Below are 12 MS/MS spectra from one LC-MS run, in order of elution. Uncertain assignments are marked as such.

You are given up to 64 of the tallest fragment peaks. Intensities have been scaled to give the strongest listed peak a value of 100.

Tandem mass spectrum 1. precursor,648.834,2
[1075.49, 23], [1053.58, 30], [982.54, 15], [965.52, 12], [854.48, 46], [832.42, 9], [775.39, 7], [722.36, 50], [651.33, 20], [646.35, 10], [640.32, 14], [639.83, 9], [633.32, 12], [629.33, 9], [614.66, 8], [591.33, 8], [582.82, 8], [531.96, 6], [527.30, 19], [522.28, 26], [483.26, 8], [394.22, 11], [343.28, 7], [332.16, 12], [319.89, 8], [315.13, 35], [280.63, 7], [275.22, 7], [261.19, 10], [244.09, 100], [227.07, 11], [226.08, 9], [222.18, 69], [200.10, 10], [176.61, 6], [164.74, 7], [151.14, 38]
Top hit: none found
Precursor neutral mass: 1295.653 Da

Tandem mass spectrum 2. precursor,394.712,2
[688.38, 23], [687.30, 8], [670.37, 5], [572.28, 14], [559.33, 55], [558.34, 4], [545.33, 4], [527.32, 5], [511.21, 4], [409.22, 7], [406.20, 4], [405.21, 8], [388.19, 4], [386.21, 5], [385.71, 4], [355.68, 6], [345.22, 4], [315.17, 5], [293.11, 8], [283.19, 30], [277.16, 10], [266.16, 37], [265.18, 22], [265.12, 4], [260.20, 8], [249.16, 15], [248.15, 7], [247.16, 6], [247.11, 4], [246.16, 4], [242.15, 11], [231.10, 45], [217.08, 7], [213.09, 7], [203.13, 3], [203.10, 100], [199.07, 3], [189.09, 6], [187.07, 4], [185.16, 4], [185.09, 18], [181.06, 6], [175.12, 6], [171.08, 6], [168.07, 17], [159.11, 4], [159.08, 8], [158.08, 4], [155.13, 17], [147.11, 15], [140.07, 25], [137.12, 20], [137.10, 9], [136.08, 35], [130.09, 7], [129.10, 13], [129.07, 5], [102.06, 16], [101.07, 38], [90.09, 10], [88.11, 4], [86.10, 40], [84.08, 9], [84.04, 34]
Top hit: none found
Precursor neutral mass: 787.409 Da

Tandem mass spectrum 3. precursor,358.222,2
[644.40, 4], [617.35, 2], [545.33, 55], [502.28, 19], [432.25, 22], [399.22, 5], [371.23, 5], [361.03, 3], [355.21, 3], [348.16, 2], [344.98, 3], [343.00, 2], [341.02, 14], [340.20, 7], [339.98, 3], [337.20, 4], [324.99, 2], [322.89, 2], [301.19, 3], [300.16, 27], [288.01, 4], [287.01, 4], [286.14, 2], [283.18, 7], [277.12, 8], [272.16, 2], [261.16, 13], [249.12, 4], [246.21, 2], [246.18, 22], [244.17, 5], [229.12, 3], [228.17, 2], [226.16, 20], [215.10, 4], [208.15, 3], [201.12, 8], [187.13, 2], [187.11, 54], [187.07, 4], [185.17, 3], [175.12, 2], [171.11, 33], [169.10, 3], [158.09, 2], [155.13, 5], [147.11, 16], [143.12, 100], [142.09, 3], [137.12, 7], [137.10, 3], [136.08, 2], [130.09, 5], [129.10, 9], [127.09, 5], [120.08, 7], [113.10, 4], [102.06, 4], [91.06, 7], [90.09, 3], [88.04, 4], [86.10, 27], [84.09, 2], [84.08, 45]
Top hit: AVLGEVK
Confidence: 0.80
Alternatives: something unlisted [0.20]
Precursor neutral mass: 714.429 Da
Interpreted peaks: 84.08 -> immonium K-NH3; 86.10 -> immonium L/I; 102.06 -> immonium E; 129.10 -> y1-H2O; 130.09 -> y1-NH3; 143.12 -> a2; 147.11 -> y1; 171.11 -> b2; 187.07 -> int GE; 201.12 -> int EV-CO; 228.17 -> y2-H2O; 229.12 -> int EV; 246.18 -> y2; 286.14 -> int GEV; 300.16 -> int LGE; 399.22 -> int VLGE; 432.25 -> y4; 545.33 -> y5; 644.40 -> y6

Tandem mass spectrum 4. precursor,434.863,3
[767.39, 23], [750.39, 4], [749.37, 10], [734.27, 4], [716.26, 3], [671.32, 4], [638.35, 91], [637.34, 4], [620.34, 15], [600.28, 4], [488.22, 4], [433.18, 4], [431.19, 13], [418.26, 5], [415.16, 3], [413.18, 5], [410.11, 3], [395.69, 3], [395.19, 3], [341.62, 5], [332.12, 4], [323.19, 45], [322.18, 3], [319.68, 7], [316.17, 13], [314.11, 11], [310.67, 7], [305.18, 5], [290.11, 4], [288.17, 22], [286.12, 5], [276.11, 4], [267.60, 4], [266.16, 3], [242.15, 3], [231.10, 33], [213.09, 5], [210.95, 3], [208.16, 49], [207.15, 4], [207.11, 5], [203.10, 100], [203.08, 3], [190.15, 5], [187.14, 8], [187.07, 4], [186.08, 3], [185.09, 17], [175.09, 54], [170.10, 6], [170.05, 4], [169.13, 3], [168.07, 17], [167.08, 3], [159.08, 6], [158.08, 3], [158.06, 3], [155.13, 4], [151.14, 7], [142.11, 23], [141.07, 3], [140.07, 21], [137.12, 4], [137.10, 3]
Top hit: none found
Precursor neutral mass: 1301.567 Da

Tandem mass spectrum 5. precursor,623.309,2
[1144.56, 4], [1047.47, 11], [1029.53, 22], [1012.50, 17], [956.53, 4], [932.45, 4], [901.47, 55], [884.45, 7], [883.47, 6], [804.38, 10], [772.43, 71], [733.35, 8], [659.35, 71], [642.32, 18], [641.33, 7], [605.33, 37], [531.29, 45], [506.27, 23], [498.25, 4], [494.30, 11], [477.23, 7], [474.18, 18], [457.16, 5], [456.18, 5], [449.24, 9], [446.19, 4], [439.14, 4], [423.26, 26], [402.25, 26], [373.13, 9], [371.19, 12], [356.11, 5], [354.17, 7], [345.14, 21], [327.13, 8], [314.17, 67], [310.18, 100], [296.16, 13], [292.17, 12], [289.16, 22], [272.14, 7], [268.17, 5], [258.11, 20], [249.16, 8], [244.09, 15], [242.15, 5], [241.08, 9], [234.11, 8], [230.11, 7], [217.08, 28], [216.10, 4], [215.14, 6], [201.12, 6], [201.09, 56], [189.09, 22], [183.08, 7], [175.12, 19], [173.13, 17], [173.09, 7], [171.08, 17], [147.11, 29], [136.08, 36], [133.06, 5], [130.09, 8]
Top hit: no confident match
Precursor neutral mass: 1244.603 Da

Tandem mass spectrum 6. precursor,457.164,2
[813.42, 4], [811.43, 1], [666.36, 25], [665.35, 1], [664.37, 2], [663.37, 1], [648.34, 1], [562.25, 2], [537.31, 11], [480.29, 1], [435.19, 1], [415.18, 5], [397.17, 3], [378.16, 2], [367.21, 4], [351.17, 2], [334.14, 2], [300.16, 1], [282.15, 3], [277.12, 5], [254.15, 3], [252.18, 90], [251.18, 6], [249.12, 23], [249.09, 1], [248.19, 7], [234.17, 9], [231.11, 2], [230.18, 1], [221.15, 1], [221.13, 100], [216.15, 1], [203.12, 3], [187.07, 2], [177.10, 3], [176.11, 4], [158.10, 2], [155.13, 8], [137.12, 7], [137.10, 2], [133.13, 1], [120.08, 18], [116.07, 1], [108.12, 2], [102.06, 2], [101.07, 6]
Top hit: unknown
Precursor neutral mass: 912.313 Da

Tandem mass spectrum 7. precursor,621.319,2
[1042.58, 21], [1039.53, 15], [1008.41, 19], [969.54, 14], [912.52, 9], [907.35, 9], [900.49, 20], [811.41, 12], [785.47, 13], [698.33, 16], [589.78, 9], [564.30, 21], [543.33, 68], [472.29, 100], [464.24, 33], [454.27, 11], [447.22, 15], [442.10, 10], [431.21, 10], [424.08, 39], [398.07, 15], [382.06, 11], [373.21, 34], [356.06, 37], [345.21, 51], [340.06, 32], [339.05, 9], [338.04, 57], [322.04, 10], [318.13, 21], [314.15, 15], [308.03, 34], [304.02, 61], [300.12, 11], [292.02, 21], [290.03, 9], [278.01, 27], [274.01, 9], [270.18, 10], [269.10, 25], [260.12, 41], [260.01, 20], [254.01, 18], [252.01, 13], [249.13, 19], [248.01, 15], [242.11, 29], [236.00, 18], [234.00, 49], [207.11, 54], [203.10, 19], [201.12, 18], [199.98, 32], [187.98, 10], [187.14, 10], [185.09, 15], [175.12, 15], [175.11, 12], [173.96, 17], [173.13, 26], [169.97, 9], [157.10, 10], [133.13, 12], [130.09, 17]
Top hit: C[+125.0477]LDK[+114.0429]APTVR
Confidence: 0.85
Alternatives: something unlisted [0.15]
Protein's organism: Homo sapiens
Precursor neutral mass: 1240.623 Da
Interpreted peaks: 175.12 -> y1; 314.15 -> a2; 472.29 -> y4; 543.33 -> y5; 785.47 -> y6; 900.49 -> y7

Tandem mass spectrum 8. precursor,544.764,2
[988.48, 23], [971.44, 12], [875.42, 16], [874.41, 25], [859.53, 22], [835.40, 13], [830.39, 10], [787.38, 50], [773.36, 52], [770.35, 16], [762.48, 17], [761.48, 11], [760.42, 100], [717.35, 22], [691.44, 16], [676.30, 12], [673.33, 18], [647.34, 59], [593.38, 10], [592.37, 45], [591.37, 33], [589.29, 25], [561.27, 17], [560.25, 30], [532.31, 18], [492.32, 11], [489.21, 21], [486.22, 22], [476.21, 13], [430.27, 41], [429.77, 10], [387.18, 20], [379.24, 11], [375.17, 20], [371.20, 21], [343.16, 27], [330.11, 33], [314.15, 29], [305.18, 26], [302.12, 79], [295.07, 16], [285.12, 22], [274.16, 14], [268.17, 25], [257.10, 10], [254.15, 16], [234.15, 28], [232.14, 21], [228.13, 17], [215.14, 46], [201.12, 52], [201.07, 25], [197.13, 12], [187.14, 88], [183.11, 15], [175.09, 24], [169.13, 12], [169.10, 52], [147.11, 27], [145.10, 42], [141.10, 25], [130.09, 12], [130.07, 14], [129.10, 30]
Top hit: VTDRMDHSK
Confidence: 0.85
Alternatives: something unlisted [0.15]
Monoisotopic mass: 1087.5080 Da
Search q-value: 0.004
Protein's organism: Homo sapiens
Precursor neutral mass: 1087.513 Da
Residues whose order the peaks leave open: V1-T2, D3-M5
Interpreted peaks: 129.10 -> y1-H2O; 130.09 -> y1-NH3; 147.11 -> y1; 183.11 -> b2-H2O; 201.12 -> b2; 234.15 -> y2; 371.20 -> y3; 486.22 -> y4; 971.44 -> y8-H2O

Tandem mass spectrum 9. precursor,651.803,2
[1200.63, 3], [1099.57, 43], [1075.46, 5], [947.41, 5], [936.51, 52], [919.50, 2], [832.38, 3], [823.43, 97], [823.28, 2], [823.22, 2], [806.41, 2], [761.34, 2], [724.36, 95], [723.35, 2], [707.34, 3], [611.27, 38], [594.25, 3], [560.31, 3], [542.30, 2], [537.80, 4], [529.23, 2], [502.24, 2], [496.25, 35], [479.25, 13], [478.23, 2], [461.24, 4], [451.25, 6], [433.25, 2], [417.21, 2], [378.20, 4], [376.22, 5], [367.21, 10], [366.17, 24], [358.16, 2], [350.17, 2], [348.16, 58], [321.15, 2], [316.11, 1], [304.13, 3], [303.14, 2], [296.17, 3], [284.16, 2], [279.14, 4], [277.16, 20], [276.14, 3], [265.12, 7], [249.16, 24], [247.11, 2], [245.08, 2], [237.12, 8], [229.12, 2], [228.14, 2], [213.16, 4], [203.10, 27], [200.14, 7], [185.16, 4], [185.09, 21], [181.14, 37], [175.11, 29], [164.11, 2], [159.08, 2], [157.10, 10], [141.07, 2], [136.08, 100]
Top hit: NLQDAMQVC[+125.0477]R
Confidence: 0.25
Alternatives: something unlisted [0.75]
Precursor neutral mass: 1301.591 Da
Interpreted peaks: 200.14 -> a2; 228.14 -> b2; 502.24 -> y3; 529.23 -> y8-H2O++; 761.34 -> y5; 832.38 -> y6; 947.41 -> y7; 1075.46 -> y8

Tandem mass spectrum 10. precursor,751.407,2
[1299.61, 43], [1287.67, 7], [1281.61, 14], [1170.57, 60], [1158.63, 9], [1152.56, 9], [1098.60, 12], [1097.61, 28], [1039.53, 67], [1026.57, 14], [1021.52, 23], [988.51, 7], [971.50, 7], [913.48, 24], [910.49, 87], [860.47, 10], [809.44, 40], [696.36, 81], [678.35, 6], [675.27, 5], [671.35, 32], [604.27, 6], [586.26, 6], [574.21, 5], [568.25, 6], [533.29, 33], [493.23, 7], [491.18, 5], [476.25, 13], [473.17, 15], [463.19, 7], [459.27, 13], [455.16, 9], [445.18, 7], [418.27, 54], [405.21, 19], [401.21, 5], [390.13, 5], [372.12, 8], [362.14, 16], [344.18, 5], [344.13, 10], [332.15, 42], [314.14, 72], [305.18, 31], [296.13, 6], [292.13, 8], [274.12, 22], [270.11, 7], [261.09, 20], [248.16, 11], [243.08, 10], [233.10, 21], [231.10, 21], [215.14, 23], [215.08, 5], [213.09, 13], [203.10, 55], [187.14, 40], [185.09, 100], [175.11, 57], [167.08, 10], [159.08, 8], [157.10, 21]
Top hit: unidentified
Precursor neutral mass: 1500.799 Da
Several fragments fit a peptide of similar m/z: TTEMETIYDLGTK [z=2] - 203.10 -> b2; 248.16 -> y2; 305.18 -> y3; 332.15 -> b3; 418.27 -> y4; 463.19 -> b4; 533.29 -> y5; 696.36 -> y6; 809.44 -> y7; 910.49 -> y8; 1039.53 -> y9; 1170.57 -> y10; 1299.61 -> y11

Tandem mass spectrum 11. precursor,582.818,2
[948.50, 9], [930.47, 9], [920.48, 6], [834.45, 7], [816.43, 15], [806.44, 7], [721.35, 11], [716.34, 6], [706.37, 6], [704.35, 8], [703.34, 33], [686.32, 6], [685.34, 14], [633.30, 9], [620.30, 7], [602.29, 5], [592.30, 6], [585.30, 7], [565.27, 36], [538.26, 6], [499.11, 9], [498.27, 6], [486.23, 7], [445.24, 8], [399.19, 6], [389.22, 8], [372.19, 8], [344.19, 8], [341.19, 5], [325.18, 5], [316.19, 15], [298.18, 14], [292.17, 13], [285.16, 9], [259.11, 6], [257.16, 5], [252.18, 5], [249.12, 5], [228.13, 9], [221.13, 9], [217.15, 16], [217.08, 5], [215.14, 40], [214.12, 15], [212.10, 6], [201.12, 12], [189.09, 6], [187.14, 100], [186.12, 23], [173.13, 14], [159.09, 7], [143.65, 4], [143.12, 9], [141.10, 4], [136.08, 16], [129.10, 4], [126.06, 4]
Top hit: TLTFSGGGINVV
Confidence: 0.75
Alternatives: something unlisted [0.25]
Precursor neutral mass: 1163.621 Da
Interpreted peaks: 186.12 -> int NV-CO; 187.14 -> a2; 214.12 -> int NV; 215.14 -> b2; 217.15 -> y2; 221.13 -> int TF-CO; 228.13 -> int IN; 249.12 -> int TF; 259.11 -> int SGGG; 285.16 -> int GIN; 298.18 -> b3-H2O; 316.19 -> b3; 445.24 -> b4-H2O; 685.34 -> y8-NH3; 703.34 -> b8-H2O; 721.35 -> b8; 806.44 -> a9; 816.43 -> b9-H2O; 834.45 -> b9; 930.47 -> b10-H2O; 948.50 -> b10

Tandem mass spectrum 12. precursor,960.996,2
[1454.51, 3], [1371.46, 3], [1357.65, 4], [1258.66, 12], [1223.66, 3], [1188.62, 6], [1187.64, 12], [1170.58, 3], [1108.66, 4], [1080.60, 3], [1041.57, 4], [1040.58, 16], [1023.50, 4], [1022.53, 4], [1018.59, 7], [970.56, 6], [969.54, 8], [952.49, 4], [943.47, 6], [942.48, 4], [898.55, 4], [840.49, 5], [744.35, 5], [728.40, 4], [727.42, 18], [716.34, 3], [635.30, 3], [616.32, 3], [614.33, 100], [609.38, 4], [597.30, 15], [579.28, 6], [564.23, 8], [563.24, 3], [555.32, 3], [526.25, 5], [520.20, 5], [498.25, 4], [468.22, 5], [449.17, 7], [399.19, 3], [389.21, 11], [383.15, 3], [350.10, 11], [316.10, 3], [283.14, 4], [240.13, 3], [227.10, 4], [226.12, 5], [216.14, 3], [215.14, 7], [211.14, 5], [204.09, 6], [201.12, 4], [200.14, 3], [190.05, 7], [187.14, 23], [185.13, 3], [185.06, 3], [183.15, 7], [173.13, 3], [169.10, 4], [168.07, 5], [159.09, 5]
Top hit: unassigned
Precursor neutral mass: 1919.977 Da

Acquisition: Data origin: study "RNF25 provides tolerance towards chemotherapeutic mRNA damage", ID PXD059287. The sample comes from Homo sapiens. Experimental condition: strain: HAP1; material: cells; dose: 5 µM; time: 4 hours; extract: diGly (ubiquitin remnant) peptide enrichment. Peptides were produced with trypsin as the protease. Mass spectrometer Q Exactive Plus, fragmentation HCD.